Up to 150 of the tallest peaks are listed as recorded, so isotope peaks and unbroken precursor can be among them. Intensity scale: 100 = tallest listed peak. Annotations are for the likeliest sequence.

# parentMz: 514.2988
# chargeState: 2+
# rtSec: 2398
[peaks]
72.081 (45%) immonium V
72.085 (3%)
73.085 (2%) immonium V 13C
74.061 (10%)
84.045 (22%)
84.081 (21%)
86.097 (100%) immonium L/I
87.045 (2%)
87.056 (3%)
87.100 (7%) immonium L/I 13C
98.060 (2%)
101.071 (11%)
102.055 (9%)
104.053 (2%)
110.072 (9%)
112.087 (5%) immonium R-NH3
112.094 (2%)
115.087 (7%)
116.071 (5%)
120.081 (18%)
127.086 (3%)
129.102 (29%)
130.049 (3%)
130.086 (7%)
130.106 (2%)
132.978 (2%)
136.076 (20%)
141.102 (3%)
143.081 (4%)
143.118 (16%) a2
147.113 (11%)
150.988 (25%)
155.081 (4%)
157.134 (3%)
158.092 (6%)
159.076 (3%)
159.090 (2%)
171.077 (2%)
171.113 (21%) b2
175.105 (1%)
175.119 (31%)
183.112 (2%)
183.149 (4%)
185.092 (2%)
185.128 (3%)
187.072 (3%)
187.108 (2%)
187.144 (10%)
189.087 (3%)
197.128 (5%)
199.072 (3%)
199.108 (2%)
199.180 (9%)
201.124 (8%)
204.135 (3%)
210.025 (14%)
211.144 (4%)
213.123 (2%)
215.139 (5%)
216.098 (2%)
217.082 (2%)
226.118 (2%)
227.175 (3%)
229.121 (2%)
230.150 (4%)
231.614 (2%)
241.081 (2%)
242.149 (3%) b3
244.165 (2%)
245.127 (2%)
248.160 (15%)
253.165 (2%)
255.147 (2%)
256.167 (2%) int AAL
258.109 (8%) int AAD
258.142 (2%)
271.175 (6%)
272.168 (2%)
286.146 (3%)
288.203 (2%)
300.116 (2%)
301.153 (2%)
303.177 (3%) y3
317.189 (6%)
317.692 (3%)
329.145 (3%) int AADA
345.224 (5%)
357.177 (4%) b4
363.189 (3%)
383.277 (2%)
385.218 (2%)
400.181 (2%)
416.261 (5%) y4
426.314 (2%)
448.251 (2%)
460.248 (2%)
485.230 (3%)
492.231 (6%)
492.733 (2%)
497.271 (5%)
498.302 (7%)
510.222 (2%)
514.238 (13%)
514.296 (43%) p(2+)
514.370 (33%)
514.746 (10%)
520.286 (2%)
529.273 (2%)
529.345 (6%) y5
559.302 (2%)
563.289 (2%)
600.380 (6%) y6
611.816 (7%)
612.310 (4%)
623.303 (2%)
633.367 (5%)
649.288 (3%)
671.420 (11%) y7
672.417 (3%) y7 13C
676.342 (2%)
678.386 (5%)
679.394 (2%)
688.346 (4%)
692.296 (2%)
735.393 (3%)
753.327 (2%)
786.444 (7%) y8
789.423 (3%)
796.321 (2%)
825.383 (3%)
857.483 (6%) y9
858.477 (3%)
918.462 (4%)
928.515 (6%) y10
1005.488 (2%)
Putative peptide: VAADAALIARG (confidence 0.99)
Modified residues: none
Theoretical neutral mass: 1026.5822 Da
Precursor mass error: +0.8 ppm
Backbone bonds with an ion: 8 of 10
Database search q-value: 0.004
Observed mass: 1026.583 Da

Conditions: Proteolytic enzyme: trypsin. Fragmentation: HCD; instrument: Q Exactive.